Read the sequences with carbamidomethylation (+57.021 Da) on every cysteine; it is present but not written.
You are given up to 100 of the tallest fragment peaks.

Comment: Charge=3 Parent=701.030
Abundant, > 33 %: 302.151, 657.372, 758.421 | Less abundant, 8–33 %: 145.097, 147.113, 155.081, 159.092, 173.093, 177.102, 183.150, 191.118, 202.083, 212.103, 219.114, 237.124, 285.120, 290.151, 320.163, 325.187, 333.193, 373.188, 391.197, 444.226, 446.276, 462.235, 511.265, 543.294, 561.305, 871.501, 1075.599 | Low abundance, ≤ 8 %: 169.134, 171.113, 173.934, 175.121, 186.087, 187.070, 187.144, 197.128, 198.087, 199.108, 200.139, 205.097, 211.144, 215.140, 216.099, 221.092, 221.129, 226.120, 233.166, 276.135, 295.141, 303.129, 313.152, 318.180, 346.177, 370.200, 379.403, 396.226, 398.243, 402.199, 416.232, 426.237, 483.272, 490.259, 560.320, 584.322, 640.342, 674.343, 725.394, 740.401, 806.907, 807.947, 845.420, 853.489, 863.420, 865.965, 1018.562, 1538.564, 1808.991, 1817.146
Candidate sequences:
1. ATFAAVSNTYGFLTPNLWK - 99%
PTMs: none
Calculated mass: 2100.0680 Da
Protein: Small ribosomal subunit protein uS5 (SMACR_07419, A0A8S8ZMB3)
Location: 223-241
Observed mass: 2100.068 Da
Order taken from the database: A1-T2, S7-T9
Peaks accounted for: [(657.372, "y5"), (758.421, "y6"), (302.151, "b3-H2O"), (212.103, "internal-PN"), (325.187, "internal-PNL"), (333.193, "y2"), (219.114, "internal-FA"), (145.097, "a2"), (1075.599, "y9"), (871.501, "y7"), (177.102, "internal-GF-CO"), (147.113, "y1"), (173.093, "b2"), (159.092, "W immonium"), (290.151, "internal-FAA"), (202.083, "internal-SN"), (462.235, "b5"), (391.197, "b4"), (285.120, "internal-SNT-H2O"), (320.163, "b3"), (373.188, "b4-H2O"), (444.226, "b5-H2O"), (446.276, "y3"), (191.118, "internal-FA-CO"), (561.305, "b6"), (543.294, "b6-H2O"), (155.081, "b2-H2O"), (511.265, "internal-PNLW"), (216.099, "internal-NT"), (199.108, "internal-TP"), (205.097, "internal-GF"), (313.152, "internal-TPN"), (215.140, "internal-LT"), (187.144, "internal-LT-CO"), (303.129, "internal-SNT"), (863.420, "b9"), (198.087, "internal-NT-H2O"), (560.320, "y4"), (295.141, "internal-TPN-H2O"), (426.237, "internal-LTPN"), (318.180, "internal-GFL"), (845.420, "b9-H2O"), (171.113, "internal-AV"), (402.199, "internal-VSNT"), (640.342, "y5-NH3"), (1018.562, "y8"), (197.128, "internal-LT-H2O"), (853.489, "y7-H2O"), (740.401, "y6-H2O"), (221.092, "internal-YG")]

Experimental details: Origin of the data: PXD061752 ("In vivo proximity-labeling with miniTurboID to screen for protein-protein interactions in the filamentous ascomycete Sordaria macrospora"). Material from Sordaria macrospora was analysed. Sample conditions: material: mycelium, biotin affinity-enriched proteins; medium: Biomalt maize medium. Protease: trypsin. The instrument was Q Exactive HF. These are deconvoluted peaks, so an ion of higher charge, the precursor included, can appear at its 1+ m/z.